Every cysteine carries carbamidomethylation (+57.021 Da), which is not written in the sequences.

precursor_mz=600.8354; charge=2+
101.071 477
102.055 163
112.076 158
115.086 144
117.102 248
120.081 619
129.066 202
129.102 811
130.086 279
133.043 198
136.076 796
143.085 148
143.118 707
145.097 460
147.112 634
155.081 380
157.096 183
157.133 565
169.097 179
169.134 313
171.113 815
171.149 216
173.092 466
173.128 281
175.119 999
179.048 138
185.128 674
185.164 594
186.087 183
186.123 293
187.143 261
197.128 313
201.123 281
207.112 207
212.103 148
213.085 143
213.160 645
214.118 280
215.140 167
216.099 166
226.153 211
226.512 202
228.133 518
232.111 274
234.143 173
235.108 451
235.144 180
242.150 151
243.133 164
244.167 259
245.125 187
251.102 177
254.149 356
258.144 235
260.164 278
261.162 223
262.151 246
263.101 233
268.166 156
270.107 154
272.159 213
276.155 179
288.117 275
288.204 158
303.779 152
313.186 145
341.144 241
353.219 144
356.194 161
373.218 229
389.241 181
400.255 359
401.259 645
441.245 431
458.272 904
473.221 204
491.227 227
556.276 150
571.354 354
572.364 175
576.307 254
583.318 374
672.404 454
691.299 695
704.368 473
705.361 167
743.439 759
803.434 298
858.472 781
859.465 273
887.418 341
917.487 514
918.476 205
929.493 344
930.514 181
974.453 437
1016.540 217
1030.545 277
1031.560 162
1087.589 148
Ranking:
  IAVNVQQVSSR - 0.90
Modifications: none
Matched intensity: 15%
Backbone bonds with an ion: 8 of 10
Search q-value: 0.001
From protein: Muscle-specific protein 300 kDa (Msp300, M9MRD1)
Organism: Drosophila melanogaster
Observed mass: 1199.656 Da
Matched peaks:
175.119: y1
185.128: b2
157.133: a2
917.487: y8
101.071: Imm-Q
704.368: y6
803.434: y7
576.307: y5
262.151: y2
1016.540: y9
245.125: y2-NH3
1087.589: y10

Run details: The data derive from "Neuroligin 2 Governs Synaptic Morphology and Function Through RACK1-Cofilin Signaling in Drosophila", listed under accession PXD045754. Sample species: Drosophila melanogaster. Experimental condition: extract: affinity pull-down. Proteolysis was carried out with trypsin. Spectra from Q Exactive, fragmentation method HCD.